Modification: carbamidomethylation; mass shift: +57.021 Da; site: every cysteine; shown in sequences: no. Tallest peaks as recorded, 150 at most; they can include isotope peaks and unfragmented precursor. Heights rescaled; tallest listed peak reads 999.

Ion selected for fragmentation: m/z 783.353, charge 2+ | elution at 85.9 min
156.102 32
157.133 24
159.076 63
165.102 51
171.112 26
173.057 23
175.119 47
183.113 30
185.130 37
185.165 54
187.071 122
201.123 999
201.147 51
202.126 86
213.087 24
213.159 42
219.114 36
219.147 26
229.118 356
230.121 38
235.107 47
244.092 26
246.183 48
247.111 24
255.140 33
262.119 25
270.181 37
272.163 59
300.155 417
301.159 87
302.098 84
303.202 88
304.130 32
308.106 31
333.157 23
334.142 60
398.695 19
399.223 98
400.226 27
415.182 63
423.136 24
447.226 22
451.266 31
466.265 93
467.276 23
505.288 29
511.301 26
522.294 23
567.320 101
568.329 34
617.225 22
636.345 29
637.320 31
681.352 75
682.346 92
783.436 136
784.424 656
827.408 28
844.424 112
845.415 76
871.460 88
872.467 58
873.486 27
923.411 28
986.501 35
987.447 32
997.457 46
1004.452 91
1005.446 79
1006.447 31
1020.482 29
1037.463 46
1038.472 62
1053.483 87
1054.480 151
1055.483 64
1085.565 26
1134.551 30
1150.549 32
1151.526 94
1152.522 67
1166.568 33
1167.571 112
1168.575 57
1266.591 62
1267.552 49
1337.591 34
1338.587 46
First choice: DIADFCYNTYGVK
Probability: 0.99
Modified residues: only the fixed ones
Calculated mass: 1564.6868 Da
Matched intensity: 51%
Bonds covered: 10 of 12
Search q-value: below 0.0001
Protein match: Glutathione peroxidase (Rmet_0018, Q1LSH2)
Observed mass: 1564.691 Da
Fragment annotation:
y2	246.183
y3	303.202
y4	466.265
y5	567.320
y6	681.352
y7	844.424
y8	1004.452
y9	1151.526
y11	1337.591
b2	229.118
b3	300.155
b4	415.182
y7-NH3	827.408
a2	201.123
a3	272.163
internal IA-CO	157.133
internal AD-CO	159.076
internal IA	185.130
internal AD	187.071
internal FC	308.106
internal ADF	334.142
internal DFC	423.136
internal IADF	447.226
a2+i	202.126
b2+i	230.121
b3+i	301.159
y8+i	1005.446
y8+2i	1006.447
y9+i	1152.522
y11+i	1338.587

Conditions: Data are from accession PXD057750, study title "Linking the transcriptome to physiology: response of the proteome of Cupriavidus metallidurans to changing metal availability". The sample material stems from Cupriavidus metallidurans CH34. The peptides result from digestion with trypsin. Fragmentation: HCD; instrument: Orbitrap Exploris 480.